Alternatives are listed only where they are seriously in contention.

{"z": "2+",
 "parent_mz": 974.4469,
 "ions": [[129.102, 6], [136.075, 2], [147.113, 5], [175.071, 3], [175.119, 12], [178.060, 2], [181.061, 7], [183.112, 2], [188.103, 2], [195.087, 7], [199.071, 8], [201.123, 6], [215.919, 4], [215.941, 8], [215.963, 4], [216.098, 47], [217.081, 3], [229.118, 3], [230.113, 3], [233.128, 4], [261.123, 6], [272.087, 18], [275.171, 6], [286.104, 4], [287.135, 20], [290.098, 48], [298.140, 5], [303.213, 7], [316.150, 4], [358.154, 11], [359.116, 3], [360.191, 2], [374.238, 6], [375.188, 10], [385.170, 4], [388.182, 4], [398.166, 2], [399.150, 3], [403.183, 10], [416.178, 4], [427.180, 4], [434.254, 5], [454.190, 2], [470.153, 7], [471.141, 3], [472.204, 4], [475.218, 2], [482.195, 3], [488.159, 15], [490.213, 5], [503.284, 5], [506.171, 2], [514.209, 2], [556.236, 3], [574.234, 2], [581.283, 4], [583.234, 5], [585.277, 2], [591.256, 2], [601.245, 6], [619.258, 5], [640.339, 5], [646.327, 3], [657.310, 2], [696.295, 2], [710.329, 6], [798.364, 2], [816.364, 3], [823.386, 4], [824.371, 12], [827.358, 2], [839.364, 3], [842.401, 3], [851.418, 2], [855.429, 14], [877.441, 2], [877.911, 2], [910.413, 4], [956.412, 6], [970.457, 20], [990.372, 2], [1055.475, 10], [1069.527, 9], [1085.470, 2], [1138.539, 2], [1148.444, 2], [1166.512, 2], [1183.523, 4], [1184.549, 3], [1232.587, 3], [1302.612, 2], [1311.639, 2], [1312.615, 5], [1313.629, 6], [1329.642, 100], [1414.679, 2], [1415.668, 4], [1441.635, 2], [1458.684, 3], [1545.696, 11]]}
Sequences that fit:
1. SSDLSEPYVDTNHEVQK - very high, 99%
Chemical formula: C82H126N22O33
Theoretical neutral mass: 1946.8858 Da
Cleavages seen: 14 of 16
Source protein: PDZ domain-containing protein (LOC100838681, A0A0Q3J471)
Location: 556-572
Taxon: Brachypodium distachyon
Neutral mass: 1946.879 Da
Residues whose order the peaks leave open: T11-N12
Assigned peaks:
y11	1329.642
b3	290.098
int. TN	216.098
y8	970.457
b3-18	272.087
y7	855.429
b4	403.183
a4	375.188
y9	1069.527
int. SE-18	199.071
y1-18	129.102
int. LS	201.123
b6-18	601.245
y11-17 isotope	1313.629
y3	374.238
y2	275.171
int. PY	261.123
y1	147.113
b6	619.258
y4	503.284
y5	640.339
int. SDL-18	298.140
b5	490.213
y11-17	1312.615
b5-18	472.204
b4-18	385.170
int. PY-28	233.128
int. SDL	316.150
y12	1458.684
y10	1232.587
int. DL	229.118
b2	175.071
int. SE	217.081
int. TNHE	482.195
int. PYVD	475.218
Imm-Y	136.075
int. TN-28	188.103
int. LS-18	183.112
y11-18	1311.639
int. PYV	360.191

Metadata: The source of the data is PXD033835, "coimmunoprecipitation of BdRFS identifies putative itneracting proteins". The sample material stems from Brachypodium distachyon. Enzyme: trypsin. The instrument used was Q Exactive HF. Fragments with a clear isotope pattern were recalculated as singly charged ions.